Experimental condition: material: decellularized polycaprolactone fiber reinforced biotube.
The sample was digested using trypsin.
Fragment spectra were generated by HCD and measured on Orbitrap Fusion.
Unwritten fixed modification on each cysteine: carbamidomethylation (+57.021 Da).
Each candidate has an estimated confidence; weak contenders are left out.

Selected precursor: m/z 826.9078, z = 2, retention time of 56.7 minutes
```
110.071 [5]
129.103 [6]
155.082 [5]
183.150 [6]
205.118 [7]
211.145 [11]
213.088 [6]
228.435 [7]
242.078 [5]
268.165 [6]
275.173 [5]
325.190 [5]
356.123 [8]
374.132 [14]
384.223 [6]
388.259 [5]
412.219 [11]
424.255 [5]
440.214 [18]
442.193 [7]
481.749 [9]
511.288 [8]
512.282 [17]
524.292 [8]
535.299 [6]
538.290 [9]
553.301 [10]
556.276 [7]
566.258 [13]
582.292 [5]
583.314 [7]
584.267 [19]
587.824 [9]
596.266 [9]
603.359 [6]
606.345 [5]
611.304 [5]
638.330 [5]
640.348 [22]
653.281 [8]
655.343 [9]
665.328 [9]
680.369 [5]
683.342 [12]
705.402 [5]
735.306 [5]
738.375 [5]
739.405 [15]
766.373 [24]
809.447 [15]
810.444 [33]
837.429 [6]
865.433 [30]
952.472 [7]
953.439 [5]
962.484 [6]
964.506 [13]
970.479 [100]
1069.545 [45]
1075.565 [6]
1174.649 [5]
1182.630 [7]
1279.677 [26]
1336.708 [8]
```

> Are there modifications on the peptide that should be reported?
Modifications to report: none.

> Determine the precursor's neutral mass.
The value is 1651.801 Da, the product of (m/z − 1.00728) and 2.

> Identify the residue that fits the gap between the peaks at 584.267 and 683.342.
Taking the difference yields 99.075, in agreement with valine (V), residue mass 99.068.

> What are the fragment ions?
y10 at 970.479, y11 at 1069.545, y9 at 810.444, y13 at 1279.677, y13^2+ at 640.348, b7 at 584.267, y5 at 512.282, y8 at 739.405, b5 at 374.132, b7-H2O at 566.258, b8 at 683.342, internal PL at 211.145, a8 at 655.343, b8-H2O at 665.328, y14 at 1336.708, b5-H2O at 356.123, a7 at 556.276, y2 at 205.118, y10-H2O at 952.472, y6 at 583.314, y12 at 1182.630, internal GPL at 268.165, internal PL-CO at 183.150, internal GP at 155.082, b3-H2O at 242.078, imm(H) at 110.071

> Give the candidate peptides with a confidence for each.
{"GDSGGPLVCAGVAHGIVS": "99%"}

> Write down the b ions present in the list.
b5, b7 and b8.

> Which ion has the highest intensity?
The ion y10 accounts for m/z 970.479: the last 10 residues (CAGVAHGIVS), charge 1+.

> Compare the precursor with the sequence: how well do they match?
The m/z should be 826.9067 in theory, so the error is +1.4 ppm.